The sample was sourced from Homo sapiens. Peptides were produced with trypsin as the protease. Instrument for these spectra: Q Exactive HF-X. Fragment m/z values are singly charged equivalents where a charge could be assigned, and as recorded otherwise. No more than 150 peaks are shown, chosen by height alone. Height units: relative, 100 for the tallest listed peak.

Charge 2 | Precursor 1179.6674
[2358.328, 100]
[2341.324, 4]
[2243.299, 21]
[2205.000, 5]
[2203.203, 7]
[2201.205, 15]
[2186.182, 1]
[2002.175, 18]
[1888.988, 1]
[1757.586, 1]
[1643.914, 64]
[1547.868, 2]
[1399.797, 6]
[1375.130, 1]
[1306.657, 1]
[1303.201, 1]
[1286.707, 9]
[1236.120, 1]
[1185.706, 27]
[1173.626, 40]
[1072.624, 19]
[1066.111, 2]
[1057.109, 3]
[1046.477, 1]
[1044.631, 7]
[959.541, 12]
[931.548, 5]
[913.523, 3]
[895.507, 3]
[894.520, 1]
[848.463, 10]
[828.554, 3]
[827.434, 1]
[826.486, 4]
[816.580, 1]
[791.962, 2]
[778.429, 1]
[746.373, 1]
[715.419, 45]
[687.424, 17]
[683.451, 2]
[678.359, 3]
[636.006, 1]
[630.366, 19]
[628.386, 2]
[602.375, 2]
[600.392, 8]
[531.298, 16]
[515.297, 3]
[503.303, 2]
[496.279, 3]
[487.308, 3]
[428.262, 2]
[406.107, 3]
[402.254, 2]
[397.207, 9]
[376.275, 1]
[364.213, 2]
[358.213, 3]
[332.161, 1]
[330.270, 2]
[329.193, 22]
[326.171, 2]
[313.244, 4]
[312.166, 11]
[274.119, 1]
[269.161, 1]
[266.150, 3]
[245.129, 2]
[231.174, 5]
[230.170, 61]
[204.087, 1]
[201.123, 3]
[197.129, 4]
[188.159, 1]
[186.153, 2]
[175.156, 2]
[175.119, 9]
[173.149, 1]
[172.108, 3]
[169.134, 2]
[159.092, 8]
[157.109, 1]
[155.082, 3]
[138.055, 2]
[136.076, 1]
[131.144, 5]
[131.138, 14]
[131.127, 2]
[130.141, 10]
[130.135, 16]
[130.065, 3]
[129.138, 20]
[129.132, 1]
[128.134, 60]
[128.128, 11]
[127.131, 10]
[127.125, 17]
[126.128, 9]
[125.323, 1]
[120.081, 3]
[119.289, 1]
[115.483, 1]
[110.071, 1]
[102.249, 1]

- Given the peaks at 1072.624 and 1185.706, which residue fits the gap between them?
  For a gap of 113.082, the match is leucine or isoleucine (L/I), with residue mass 113.084.

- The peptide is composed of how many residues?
  Residues: 19.

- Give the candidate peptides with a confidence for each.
  DLEK[+229.1629]PFLLPVEAVYSVPGR (very high, 99%)

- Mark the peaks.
  175.119 [y1], 329.193 [y3], 428.262 [y4], 515.297 [y5], 678.359 [y6], 848.463 [y8], 1173.626 [y11], 1286.707 [y12], 1399.797 [y13], 1643.914 [y15], 2243.299 [y18], 715.419 [b4], 959.541 [b6], 1072.624 [b7], 1185.706 [b8], 157.109 [y1-H2O], 312.166 [y3-NH3], 913.523 [b14-H2O++], 201.123 [a2], 687.424 [a4], 931.548 [a6], 1044.631 [a7], 2358.328 [p], 155.082 [internal-PG], 169.134 [internal-PV-CO], 197.129 [internal-PV], 245.129 [internal-PF], 326.171 [internal-PVE], 358.213 [internal-PFL], 397.207 [internal-PVEA], 487.308 [internal-EK[+229.1629]], 496.279 [internal-PVEAV], 600.392 [internal-LEK[+229.1629]], 120.081 [immonium F], 136.076 [immonium Y], 230.170 [intact tag], 126.128 [tag reporter], 127.125 [tag reporter], 127.131 [tag reporter], 128.128 [tag reporter], 128.134 [tag reporter], 129.132 [tag reporter], 129.138 [tag reporter], 130.135 [tag reporter], 130.141 [tag reporter], 131.138 [tag reporter], 131.144 [tag reporter], 231.174 [intact tag iso1]

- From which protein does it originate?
  Elongation factor Tu, mitochondrial (TUFM, P49411), residues 256 to 274.

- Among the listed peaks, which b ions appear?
  b4, b6, b7 and b8.

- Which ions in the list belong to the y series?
  y1, y3, y4, y5, y6, y8, y11, y12, y13, y15 and y18.

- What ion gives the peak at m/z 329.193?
  The identity of the m/z 329.193 peak is y3: the last 3 residues (PGR), charge 1+.